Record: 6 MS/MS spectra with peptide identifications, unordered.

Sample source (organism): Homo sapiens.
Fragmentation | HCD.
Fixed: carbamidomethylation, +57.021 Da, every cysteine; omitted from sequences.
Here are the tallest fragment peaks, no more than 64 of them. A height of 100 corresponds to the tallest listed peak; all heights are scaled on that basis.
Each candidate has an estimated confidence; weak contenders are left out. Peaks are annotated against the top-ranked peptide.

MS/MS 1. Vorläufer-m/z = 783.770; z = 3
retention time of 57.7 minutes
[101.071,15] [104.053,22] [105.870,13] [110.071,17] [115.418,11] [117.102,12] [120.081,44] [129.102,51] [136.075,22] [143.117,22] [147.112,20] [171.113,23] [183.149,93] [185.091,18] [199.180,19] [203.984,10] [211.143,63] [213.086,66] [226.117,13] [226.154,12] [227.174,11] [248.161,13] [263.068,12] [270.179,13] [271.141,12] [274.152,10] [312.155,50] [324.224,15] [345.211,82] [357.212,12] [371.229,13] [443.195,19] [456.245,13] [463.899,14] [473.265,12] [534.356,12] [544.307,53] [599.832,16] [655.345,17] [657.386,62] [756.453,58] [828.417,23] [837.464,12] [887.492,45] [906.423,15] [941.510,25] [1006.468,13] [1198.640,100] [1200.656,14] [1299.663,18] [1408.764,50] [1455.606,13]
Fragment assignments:
  147.112 y(1) +K
  248.161 y(2) +T
  345.211 y(3) +P
  473.265 y(4) +Q
  544.307 y(5) +A
  657.386 y(6) +L
  756.453 y(7) +V
  887.492 y(8) +M
  1198.640 y(11) +PDV
  599.832 y(11)++
  1408.764 y(13) +PL
  171.113 b(2) +GI
  270.179 b(3) +V
  828.417 b(8)
  941.510 b(9) +L
  129.102 y(1)-H2O
  456.245 y(4)-NH3
  143.117 a(2)
  183.149 internal-PI-CO
  185.091 internal-SP
  199.180 internal-IL-CO
  211.143 internal-PI
  213.086 internal-PD
  226.117 internal-QP
  227.174 internal-IL
  312.155 internal-PDV
  324.224 internal-PIL
  443.195 internal-PDVM
  655.345 internal-PDVMVL
  101.071 Q immonium
  104.053 M immonium
Proposed sequence: GIVCTSPILPLPDVMVLAQPTK (confident, 99%)
PTMs: only the fixed ones | Elemental formula: C106H181N25O30S2 | Cleavages seen: 13 of 21 | Taxon: Homo sapiens

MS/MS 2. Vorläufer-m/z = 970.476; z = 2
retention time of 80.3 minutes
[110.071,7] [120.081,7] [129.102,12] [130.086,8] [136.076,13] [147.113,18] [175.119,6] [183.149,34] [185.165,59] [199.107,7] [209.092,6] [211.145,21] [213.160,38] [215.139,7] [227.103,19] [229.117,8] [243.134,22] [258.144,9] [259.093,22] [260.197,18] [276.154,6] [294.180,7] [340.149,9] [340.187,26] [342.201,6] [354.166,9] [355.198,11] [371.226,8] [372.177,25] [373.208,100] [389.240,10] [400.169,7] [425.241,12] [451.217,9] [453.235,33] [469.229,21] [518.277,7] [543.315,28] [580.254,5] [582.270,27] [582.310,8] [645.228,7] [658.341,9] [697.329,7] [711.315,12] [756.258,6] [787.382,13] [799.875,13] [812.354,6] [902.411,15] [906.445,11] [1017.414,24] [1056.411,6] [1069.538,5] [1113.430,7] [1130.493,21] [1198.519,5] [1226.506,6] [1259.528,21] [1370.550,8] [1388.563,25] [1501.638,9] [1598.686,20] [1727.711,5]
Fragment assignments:
  147.113 y(1) +K
  276.154 y(2) +E
  373.208 y(3) +P
  543.315 y(5) +GL
  658.341 y(6) +D
  787.382 y(7) +E
  902.411 y(8) +D
  799.875 y(14)++
  213.160 b(2) +IV
  342.201 b(3) +E
  129.102 y(1)-H2O
  130.086 y(1)-NH3
  258.144 y(2)-H2O
  355.198 y(3)-H2O
  185.165 a(2)
  340.187 internal-EPL
  354.166 internal-LEQ(deam)-H2O
  372.177 internal-LEQ(deam)
  469.229 internal-EPLE
  582.310 internal-PLEQ(deam)L
Proposed sequence: IVEPLEQ(deam)LDDEDGLPEK (confident, 98%)
PTMs: deamidation on Q7 | Elemental formula: C84H134N18O34 | Cleavages seen: 9 of 16 | Taxon: Homo sapiens

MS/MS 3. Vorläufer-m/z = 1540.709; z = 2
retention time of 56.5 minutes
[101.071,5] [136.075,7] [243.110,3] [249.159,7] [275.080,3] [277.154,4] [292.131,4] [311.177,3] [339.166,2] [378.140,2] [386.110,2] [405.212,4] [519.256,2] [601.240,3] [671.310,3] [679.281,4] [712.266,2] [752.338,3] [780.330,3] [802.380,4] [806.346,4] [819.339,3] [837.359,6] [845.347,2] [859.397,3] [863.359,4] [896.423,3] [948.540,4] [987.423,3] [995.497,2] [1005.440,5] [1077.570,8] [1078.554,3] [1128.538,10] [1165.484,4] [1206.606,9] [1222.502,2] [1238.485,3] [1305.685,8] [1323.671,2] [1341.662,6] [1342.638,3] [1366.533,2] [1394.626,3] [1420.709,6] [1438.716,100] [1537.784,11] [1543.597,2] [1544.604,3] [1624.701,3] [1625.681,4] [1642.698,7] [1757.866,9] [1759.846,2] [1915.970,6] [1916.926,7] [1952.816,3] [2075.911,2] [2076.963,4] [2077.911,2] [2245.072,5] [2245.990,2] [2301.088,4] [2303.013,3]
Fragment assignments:
  802.380 y(7)
  859.397 y(8) +G
  1128.538 y(11) +PAT
  1341.662 y(13) +GR
  1438.716 y(14) +P
  1537.784 y(15) +V
  1757.866 y(17) +GY
  2301.088 y(23)
  277.154 b(2) +LY
  405.212 b(3) +Q
  519.256 b(5) +GG
  679.281 b(6) +C
  780.330 b(7) +T
  837.359 b(8) +G
  1005.440 b(10) +PA
  1165.484 b(11) +C
  1222.502 b(12) +G
  1642.698 b(16)
  1420.709 y(14)-H2O
  819.339 b(8)-H2O
  987.423 b(10)-H2O
  1624.701 b(16)-H2O
  1625.681 b(16)-NH3
  249.159 a(2)
  752.338 a(7)
  243.110 internal-QGG
  275.080 internal-GGC
  292.131 internal-YQ
  101.071 Q immonium
  136.075 Y immonium
Proposed sequence: LYQGGCTGPACGTGYVPGRPATGPTIEEVD (confident, 99%)
PTMs: only the fixed ones | Elemental formula: C131H202N36O46S2 | Cleavages seen: 16 of 29 | Taxon: Homo sapiens

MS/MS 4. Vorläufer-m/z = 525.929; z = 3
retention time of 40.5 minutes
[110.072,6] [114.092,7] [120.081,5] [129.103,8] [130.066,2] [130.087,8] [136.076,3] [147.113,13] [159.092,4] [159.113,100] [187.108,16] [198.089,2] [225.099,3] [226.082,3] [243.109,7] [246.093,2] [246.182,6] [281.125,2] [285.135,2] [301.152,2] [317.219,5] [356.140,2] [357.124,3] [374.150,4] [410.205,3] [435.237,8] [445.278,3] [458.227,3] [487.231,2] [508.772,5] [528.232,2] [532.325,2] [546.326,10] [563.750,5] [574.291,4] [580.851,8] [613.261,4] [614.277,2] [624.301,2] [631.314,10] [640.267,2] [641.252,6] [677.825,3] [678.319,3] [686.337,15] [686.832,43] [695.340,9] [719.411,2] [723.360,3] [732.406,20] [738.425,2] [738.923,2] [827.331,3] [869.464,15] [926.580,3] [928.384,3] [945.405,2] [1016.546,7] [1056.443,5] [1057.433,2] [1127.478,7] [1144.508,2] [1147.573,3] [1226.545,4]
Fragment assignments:
  147.113 y(1) +K
  246.182 y(2) +V
  317.219 y(3) +A
  159.113 y(3)++
  445.278 y(4) +Q
  546.326 y(5) +T
  732.406 y(6) +W
  869.464 y(7) +H
  435.237 y(7)++
  508.772 y(8)++ +F
  1147.573 y(9) +M
  574.291 y(9)++
  631.314 y(10)++ +N
  695.340 y(11)++ +Q
  187.108 b(2) +SV
  129.103 y(1)-H2O
  130.087 y(1)-NH3
  686.337 y(11)-H2O++
  686.832 y(11)-NH3++
  243.109 internal-QN
  246.093 internal-NM
  285.135 internal-FH
  301.152 internal-TQA
  374.150 internal-QNM
  487.231 internal-WTQA
  110.072 H immonium
  120.081 F immonium
  159.092 W immonium
Proposed sequence: SVQNMFHWTQAVK (confident, 99%)
PTMs: none | Elemental formula: C71H106N20O19S | Cleavages seen: 11 of 12 | Taxon: Homo sapiens

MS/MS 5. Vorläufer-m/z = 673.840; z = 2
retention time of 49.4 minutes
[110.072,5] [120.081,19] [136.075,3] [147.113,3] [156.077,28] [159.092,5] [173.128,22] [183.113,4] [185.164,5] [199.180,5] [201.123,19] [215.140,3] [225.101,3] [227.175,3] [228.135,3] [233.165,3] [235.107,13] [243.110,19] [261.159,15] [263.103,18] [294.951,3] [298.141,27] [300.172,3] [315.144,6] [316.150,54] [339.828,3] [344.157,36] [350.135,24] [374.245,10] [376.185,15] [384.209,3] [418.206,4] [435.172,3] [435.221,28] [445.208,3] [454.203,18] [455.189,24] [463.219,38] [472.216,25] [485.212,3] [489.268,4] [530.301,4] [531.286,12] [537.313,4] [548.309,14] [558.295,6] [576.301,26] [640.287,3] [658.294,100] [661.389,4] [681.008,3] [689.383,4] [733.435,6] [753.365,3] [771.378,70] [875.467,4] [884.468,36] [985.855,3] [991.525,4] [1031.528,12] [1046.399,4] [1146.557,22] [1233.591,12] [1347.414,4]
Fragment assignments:
  156.077 y(1) +H
  243.110 y(2) +S
  344.157 y(3) +T
  472.216 y(4) +Q
  658.294 y(5) +W
  771.378 y(6) +L
  884.468 y(7) +L
  1031.528 y(8) +F
  1146.557 y(9) +D
  1233.591 y(10) +S
  201.123 b(2) +LS
  316.150 b(3) +D
  463.219 b(4) +F
  576.301 b(5) +L
  689.383 b(6) +L
  875.467 b(7) +W
  225.101 y(2)-H2O
  454.203 y(4)-H2O
  455.189 y(4)-NH3
  640.287 y(5)-H2O
  753.365 y(6)-H2O
  183.113 b(2)-H2O
  298.141 b(3)-H2O
  445.208 b(4)-H2O
  558.295 b(5)-H2O
  173.128 a(2)
  435.221 a(4)
  548.309 a(5)
  661.389 a(6)
  199.180 internal-LL-CO
  227.175 internal-LL
  233.165 internal-FL-CO
  235.107 internal-DF-CO
  261.159 internal-FL
  263.103 internal-DF
  300.172 internal-LW
  315.144 internal-WQ
  350.135 internal-SDF
  374.245 internal-FLL
  376.185 internal-DFL
  489.268 internal-DFLL
  110.072 H immonium
  120.081 F immonium
  159.092 W immonium
Proposed sequence: LSDFLLWQTSH (confident, 99%)
PTMs: none | Elemental formula: C63H91N15O18 | Cleavages seen: 10 of 10 | Taxon: Homo sapiens

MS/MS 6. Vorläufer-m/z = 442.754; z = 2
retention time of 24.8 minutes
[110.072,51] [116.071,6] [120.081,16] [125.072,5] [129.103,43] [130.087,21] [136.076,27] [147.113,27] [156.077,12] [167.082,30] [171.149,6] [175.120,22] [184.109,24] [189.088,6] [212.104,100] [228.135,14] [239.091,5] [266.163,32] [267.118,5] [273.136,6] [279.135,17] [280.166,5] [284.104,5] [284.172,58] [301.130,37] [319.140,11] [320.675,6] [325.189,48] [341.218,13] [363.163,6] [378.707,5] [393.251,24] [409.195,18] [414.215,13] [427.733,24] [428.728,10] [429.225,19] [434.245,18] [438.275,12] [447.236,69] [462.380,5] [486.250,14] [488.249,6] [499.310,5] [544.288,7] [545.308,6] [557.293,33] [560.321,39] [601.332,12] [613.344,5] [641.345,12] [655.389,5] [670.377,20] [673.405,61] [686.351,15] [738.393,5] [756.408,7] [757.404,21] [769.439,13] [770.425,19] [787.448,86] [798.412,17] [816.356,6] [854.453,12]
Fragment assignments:
  147.113 y(1) +K
  284.172 y(2) +H
  447.236 y(3) +Y
  560.321 y(4) +I
  673.405 y(5) +L
  787.448 y(6) +N
  212.104 b(2) +PN
  325.189 b(3) +L
  438.275 b(4) +I
  601.332 b(5) +Y
  738.393 b(6) +H
  129.103 y(1)-H2O
  130.087 y(1)-NH3
  266.163 y(2)-H2O
  429.225 y(3)-H2O
  770.425 y(6)-NH3
  184.109 a(2)
  434.245 prec-NH3++
  228.135 internal-NL
  273.136 internal-YH-CO
  301.130 internal-YH
  341.218 internal-NLI
  414.215 internal-IYH
  110.072 H immonium
  136.076 Y immonium
Proposed sequence: PNLIYHK (confident, 99%)
PTMs: none | Elemental formula: C42H65N11O10 | Cleavages seen: 6 of 6 | Taxon: Homo sapiens